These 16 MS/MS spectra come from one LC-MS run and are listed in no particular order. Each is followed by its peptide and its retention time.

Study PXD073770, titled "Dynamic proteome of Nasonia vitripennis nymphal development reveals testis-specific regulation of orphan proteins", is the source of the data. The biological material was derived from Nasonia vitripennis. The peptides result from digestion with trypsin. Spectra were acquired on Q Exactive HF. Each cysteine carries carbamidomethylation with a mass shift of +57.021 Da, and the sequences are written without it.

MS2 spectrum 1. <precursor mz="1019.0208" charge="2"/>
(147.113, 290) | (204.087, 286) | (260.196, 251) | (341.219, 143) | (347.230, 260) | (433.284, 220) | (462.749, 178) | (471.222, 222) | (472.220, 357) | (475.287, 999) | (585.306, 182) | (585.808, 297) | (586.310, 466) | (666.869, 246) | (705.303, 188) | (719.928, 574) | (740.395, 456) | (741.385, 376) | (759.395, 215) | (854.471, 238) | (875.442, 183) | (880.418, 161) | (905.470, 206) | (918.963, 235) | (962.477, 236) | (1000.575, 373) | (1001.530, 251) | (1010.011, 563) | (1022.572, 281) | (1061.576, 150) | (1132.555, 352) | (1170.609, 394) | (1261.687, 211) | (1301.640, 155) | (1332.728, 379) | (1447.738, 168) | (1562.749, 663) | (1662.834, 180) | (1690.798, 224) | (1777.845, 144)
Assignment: LSSSGGTDASIRPFADGASLK [almost certain]
Ions assigned:
147.113  y1
260.196  y2
347.230  y3
471.222  b6-H2O
475.287  y5
666.869  y13++
705.303  b8
875.442  y18++
880.418  b19-H2O++
905.470  y9
918.963  y19++
962.477  y20++
1010.011  precursor-H2O++
1061.576  y10
1132.555  b12
1261.687  y12
1332.728  y13
1447.738  b15
1562.749  b16
1662.834  y17
1690.798  b18
1777.845  b19
tR = 50.3 min

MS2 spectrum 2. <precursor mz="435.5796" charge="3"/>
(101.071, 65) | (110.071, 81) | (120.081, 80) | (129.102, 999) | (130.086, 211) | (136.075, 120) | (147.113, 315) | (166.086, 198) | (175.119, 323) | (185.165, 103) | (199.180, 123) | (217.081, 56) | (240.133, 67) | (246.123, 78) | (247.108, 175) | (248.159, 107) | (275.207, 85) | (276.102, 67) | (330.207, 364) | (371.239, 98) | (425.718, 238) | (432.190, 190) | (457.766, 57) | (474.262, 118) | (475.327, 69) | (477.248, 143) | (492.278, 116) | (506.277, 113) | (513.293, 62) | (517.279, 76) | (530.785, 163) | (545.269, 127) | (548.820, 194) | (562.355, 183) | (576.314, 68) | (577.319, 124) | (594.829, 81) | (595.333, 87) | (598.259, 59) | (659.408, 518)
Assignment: VM(ox)QGLTPSSLKK [almost certain]
Ions assigned:
101.071  imm(Q)
129.102  y1-H2O
130.086  y1-NH3
147.113  y1
247.108  b2
275.207  y2
330.207  y6++
432.190  b4
475.327  y4
517.279  a5
545.269  b5
562.355  y5
659.408  y6
tR = 24.4 min

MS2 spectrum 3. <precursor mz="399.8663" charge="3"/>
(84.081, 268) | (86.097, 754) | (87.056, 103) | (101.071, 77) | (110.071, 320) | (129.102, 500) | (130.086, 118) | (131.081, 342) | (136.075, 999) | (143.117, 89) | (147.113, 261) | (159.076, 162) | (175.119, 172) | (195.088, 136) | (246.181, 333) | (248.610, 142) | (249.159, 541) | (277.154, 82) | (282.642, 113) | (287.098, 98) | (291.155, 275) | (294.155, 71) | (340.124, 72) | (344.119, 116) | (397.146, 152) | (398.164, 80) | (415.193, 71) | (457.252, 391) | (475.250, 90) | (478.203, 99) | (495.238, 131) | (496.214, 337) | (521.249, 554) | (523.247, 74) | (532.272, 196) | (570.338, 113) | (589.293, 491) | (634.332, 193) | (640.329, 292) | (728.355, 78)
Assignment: VGHSDLGGNDVK [almost certain]
Ions assigned:
84.081  imm(K-NH3)
86.097  imm(L/I)
87.056  imm(N)
110.071  imm(H)
129.102  a2
130.086  y1-NH3
147.113  y1
195.088  int(GH)
246.181  y2
248.610  b5++
287.098  int(GND)
294.155  b3
340.124  int(HSD)
344.119  int(GGND)
397.146  int(GHSD)
475.250  y4
478.203  b5-H2O
496.214  b5
521.249  y10++
532.272  y5
589.293  y6
tR = 14.4 min

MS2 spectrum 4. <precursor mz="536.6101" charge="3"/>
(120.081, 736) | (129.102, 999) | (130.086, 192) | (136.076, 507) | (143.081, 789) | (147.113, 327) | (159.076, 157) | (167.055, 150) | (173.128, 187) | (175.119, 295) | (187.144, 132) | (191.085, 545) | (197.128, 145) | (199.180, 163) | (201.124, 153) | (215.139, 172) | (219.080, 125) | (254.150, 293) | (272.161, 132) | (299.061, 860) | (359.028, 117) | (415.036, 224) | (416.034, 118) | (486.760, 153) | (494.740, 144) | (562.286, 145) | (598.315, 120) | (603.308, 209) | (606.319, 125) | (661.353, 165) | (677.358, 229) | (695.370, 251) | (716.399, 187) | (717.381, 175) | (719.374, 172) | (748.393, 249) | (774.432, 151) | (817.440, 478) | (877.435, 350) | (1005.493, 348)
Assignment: SMGTLIQEAATDSKR [highly likely]
Ions assigned:
175.119  y1
191.085  a2
219.080  b2
254.150  int(GTL-H2O)
272.161  int(GTL)
494.740  y9-NH3++
606.319  y5
677.358  y6
695.370  y13++
748.393  y7
877.435  y8
1005.493  y9
tR = 50.6 min

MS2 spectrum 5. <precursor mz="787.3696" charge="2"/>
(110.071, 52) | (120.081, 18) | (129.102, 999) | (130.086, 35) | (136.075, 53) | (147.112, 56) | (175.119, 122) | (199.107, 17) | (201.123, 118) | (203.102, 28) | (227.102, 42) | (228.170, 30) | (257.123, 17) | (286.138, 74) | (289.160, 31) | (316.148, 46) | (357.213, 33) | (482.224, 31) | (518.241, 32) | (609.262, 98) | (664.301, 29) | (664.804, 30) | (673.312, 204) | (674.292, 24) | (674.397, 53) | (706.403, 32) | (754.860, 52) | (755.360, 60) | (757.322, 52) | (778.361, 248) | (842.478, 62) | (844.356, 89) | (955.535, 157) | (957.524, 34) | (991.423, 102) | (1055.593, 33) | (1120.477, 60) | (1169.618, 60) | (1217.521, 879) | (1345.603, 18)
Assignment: EVKPEFSGTYTCR [almost certain]
Ions assigned:
120.081  imm(F)
136.075  imm(Y)
175.119  y1
199.107  int(PE-CO)
201.123  a2
227.102  int(PE)
228.170  int(VK)
357.213  b3
609.262  y10++
664.301  y11-H2O++
664.804  y11-NH3++
673.312  y11++
757.322  y6
778.361  precursor-H2O++
844.356  y7
991.423  y8
1120.477  y9
1217.521  y10
1345.603  y11
tR = 33.1 min

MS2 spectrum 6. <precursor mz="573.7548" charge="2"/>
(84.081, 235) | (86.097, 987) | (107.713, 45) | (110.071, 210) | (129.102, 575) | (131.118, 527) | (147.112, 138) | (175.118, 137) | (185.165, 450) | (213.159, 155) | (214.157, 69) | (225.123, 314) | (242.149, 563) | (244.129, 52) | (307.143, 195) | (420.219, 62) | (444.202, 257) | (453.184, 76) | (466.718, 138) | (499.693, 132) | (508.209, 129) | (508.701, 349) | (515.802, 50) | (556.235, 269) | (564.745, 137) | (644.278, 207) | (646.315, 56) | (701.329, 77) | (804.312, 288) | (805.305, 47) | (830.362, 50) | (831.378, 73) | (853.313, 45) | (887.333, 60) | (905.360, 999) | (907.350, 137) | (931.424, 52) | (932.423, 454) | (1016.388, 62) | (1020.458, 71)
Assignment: LQTCAEHCK [almost certain]
Ions assigned:
84.081  imm(K-NH3)
86.097  imm(L/I)
110.071  imm(H)
129.102  y1-H2O
147.112  y1
214.157  a2
225.123  b2-NH3
242.149  b2
307.143  y2
444.202  y3
453.184  y7++
508.209  y8-H2O++
508.701  y8-NH3++
564.745  precursor-H2O++
644.278  y5
804.312  y6
905.360  y7
1016.388  y8-NH3
tR = 7.9 min

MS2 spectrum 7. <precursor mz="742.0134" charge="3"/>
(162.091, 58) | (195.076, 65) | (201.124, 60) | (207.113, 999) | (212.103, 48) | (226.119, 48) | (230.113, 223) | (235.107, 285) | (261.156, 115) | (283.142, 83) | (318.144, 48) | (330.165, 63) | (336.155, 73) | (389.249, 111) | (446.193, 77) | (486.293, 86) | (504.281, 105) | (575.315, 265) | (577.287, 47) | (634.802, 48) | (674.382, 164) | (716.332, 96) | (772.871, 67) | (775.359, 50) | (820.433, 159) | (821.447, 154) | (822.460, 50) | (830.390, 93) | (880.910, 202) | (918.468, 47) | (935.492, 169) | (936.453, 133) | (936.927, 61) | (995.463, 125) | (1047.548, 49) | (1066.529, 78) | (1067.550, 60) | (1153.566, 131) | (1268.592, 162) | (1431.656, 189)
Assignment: SFTQTDIYDSMNFVADKNK [almost certain]
Ions assigned:
207.113  a2
212.103  int(TQ-H2O)
230.113  int(TQ)
235.107  b2
261.156  y2
318.144  b3-H2O
330.165  int(TDI)
336.155  b3
389.249  y3
504.281  y4
575.315  y5
577.287  y10++
634.802  y11++
674.382  y6
716.332  y12++
772.871  y13++
775.359  b7-H2O
821.447  y7
830.390  y14++
880.910  y15++
918.468  y8-NH3
935.492  y8
995.463  y17++
1066.529  y9
1153.566  y10
1268.592  y11
1431.656  y12
tR = 70.1 min

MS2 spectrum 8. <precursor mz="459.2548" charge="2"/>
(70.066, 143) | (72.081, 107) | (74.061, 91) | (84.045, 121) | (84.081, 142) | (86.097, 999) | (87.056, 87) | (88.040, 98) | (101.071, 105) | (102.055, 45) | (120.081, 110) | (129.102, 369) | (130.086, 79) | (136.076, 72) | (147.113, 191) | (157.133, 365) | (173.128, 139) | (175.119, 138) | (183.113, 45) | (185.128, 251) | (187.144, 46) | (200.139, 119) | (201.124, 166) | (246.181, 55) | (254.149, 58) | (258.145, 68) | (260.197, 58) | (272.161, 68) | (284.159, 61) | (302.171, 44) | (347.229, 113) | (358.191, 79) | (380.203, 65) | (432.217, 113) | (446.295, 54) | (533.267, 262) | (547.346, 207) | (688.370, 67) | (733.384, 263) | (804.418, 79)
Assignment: LASLTAGER [almost certain]
Ions assigned:
74.061  imm(T)
84.045  imm(E-H2O)
86.097  imm(L/I)
102.055  imm(E)
157.133  a2
173.128  int(SL-CO)
175.119  y1
183.113  int(SL-H2O)
185.128  b2
201.124  int(SL)
254.149  b3-H2O
272.161  b3
284.159  int(SLT-H2O)
302.171  int(SLT)
358.191  y7-H2O++
432.217  y4
533.267  y5
733.384  y7
804.418  y8
tR = 26.9 min

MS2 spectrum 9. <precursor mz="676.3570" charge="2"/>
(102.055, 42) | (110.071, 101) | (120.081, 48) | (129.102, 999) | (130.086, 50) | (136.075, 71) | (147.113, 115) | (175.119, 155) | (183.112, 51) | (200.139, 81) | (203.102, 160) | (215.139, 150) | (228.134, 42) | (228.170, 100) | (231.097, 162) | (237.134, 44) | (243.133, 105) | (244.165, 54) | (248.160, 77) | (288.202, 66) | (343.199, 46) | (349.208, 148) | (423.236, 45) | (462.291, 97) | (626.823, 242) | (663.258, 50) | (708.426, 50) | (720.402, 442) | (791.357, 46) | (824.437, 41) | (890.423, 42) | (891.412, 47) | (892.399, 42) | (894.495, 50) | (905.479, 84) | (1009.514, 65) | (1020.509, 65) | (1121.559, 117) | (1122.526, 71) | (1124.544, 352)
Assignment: VKDDADFVITTK [almost certain]
Ions assigned:
120.081  imm(F)
129.102  y1-H2O
130.086  y1-NH3
147.113  y1
228.170  b2
248.160  y2
343.199  b3
349.208  y3
462.291  y4
626.823  y11++
708.426  y6
791.357  b7
890.423  b8
894.495  y8
1009.514  y9
1124.544  y10
tR = 38.7 min

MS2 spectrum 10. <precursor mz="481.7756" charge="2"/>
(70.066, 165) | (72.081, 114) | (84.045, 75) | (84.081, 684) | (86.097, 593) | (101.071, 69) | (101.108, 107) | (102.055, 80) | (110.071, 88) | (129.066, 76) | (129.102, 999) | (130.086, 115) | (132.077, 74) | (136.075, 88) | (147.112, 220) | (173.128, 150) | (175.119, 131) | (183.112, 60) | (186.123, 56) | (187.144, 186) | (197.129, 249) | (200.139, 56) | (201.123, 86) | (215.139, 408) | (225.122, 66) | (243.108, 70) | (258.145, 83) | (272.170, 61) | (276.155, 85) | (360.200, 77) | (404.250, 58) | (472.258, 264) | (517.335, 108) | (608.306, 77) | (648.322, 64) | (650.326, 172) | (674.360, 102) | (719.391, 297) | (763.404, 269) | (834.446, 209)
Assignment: KALSQYPR [almost certain]
Ions assigned:
70.066  imm(P)
84.045  imm(Q-NH3)
84.081  imm(K-NH3)
86.097  imm(L/I)
101.071  imm(Q)
101.108  a1
136.075  imm(Y)
175.119  y1
183.112  b2-NH3
200.139  b2
272.170  y2
650.326  y5
763.404  y6
834.446  y7
tR = 15.1 min

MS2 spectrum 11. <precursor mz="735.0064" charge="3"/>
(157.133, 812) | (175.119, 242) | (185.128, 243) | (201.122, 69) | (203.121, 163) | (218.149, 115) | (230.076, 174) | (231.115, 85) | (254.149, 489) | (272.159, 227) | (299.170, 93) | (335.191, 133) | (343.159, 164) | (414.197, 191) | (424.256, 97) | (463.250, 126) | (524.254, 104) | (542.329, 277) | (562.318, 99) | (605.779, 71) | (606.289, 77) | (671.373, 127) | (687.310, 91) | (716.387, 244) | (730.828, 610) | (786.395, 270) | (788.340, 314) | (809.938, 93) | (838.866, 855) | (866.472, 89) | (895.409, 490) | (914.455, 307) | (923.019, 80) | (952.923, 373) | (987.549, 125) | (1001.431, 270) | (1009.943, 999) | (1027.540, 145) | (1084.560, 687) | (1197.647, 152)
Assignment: AINDLTDSYGQEWTYRDR [almost certain]
Ions assigned:
157.133  a2
175.119  y1
185.128  b2
230.076  int(ND)
299.170  b3
343.159  int(IND)
414.197  b4
605.779  y9++
687.310  y10++
730.828  y11++
788.340  y12++
838.866  y13++
895.409  y14++
952.923  y15++
1001.431  y16-NH3++
1009.943  y16++
tR = 60.4 min

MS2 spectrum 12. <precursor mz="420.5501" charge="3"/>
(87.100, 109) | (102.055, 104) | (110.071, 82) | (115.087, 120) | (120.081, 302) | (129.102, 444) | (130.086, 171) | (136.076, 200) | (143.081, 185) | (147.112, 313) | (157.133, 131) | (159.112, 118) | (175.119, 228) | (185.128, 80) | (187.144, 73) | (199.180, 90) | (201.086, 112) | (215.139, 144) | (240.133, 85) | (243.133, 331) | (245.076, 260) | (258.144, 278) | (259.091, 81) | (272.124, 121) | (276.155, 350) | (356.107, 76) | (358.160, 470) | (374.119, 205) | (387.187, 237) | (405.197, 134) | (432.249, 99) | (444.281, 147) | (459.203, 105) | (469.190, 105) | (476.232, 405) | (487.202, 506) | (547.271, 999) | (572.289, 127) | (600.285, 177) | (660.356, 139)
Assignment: IEDELIAAEEK [almost certain]
Ions assigned:
102.055  imm(E)
115.087  int(AA-CO)
129.102  y1-H2O
130.086  y1-NH3
143.081  int(AA)
147.112  y1
157.133  int(IA-CO)
185.128  int(IA)
201.086  int(AE)
215.139  a2
243.133  b2
245.076  int(ED)
258.144  y2-H2O
259.091  int(EE)
272.124  int(AAE)
276.155  y2
356.107  int(EDE-H2O)
358.160  b3
374.119  int(EDE)
387.187  y3-H2O
405.197  y3
459.203  y4-NH3
469.190  b4-H2O
476.232  y4
487.202  b4
547.271  y5
572.289  a5
600.285  b5
660.356  y6
tR = 48.0 min

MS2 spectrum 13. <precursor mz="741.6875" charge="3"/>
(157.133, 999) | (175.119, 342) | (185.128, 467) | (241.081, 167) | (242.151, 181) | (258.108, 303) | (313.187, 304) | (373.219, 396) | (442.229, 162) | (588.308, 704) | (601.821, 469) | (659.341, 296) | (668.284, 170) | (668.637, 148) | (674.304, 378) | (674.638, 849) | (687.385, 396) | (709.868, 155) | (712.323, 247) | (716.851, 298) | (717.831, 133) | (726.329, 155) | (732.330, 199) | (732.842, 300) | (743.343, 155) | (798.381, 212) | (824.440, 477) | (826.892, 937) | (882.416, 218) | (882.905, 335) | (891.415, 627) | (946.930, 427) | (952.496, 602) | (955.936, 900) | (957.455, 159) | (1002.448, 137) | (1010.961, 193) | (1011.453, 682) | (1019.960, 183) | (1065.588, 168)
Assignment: ALQEEGYDDHIQHVSQPTR [almost certain]
Ions assigned:
157.133  a2
175.119  y1
185.128  b2
242.151  int(LQ)
258.108  int(QE)
313.187  b3
373.219  y3
442.229  b4
588.308  y5
601.821  y10++
659.341  y11++
716.851  y12++
798.381  y13++
824.440  y7
826.892  y14++
882.416  y15-H2O++
882.905  y15-NH3++
891.415  y15++
946.930  y16-H2O++
952.496  y8
955.936  y16++
1010.961  y17-H2O++
1011.453  y17-NH3++
1019.960  y17++
1065.588  y9
tR = 30.4 min

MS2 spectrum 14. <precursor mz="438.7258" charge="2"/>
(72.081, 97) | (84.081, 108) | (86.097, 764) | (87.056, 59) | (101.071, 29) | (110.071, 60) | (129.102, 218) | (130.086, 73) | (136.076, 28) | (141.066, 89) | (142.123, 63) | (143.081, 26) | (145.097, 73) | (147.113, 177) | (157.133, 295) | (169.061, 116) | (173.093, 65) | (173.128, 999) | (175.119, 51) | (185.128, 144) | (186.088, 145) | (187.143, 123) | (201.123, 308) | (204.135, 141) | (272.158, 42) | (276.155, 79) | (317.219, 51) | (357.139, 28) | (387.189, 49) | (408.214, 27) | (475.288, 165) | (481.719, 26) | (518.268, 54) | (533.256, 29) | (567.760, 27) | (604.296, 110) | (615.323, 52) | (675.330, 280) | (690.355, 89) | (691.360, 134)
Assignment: ANSESALGK [almost certain]
Ions assigned:
84.081  imm(K-NH3)
86.097  imm(L/I)
87.056  imm(N)
129.102  y1-H2O
130.086  y1-NH3
147.113  y1
169.061  b2-NH3
186.088  b2
204.135  y2
317.219  y3
475.288  y5
691.360  y7
tR = 12.1 min

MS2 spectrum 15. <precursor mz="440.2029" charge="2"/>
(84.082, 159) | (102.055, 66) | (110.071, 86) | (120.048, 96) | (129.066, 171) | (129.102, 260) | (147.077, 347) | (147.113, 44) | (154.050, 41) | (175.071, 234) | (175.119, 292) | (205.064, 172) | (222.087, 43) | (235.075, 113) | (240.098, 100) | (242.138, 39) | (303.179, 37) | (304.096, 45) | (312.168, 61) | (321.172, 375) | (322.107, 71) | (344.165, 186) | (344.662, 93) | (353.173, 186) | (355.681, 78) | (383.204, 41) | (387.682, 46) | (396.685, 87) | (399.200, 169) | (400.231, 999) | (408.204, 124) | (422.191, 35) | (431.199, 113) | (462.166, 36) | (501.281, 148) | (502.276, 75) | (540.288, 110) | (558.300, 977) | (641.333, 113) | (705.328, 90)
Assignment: SSM(ox)GTPQR [almost certain]
Ions assigned:
147.077  a2
175.071  b2
175.119  y1
205.064  int(M(ox)G)
235.075  int(SM(ox))
242.138  y4-H2O++
303.179  y2
304.096  b3-H2O
321.172  y6-CH4SO++
322.107  b3
344.165  y6-H2O++
344.662  y6-NH3++
353.173  y6++
383.204  y3-NH3
387.682  y7-H2O++
396.685  y7++
400.231  y3
408.204  precursor-CH4SO++
431.199  precursor-H2O++
462.166  b5-H2O
501.281  y4
540.288  y5-H2O
558.300  y5
641.333  y6-CH4SO
705.328  y6
tR = 4.4 min

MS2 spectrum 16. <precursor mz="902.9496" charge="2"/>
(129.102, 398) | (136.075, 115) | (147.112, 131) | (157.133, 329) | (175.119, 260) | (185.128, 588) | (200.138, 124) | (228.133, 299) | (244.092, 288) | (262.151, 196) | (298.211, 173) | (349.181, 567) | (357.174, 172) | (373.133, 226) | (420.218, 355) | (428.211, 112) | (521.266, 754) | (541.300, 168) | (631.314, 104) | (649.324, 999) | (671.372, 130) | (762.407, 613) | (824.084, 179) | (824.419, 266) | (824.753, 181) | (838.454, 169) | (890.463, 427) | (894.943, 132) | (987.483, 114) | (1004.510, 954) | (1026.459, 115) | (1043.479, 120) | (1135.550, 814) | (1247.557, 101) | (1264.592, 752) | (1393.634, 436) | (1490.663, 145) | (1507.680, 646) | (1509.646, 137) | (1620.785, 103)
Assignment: ALINEEMNQIQTASSR [almost certain]
Ions assigned:
157.133  a2
175.119  y1
185.128  b2
200.138  int(IN-CO)
228.133  int(IN)
244.092  int(NE)
262.151  y2
298.211  b3
349.181  y3
357.174  int(INE)
373.133  int(NEE)
420.218  y4
521.266  y5
541.300  b5
631.314  y6-H2O
649.324  y6
762.407  y7
890.463  y8
987.483  y9-NH3
1004.510  y9
1026.459  b9-NH3
1043.479  b9
1135.550  y10
1247.557  y11-NH3
1264.592  y11
1393.634  y12
1490.663  y13-NH3
1507.680  y13
tR = 60.1 min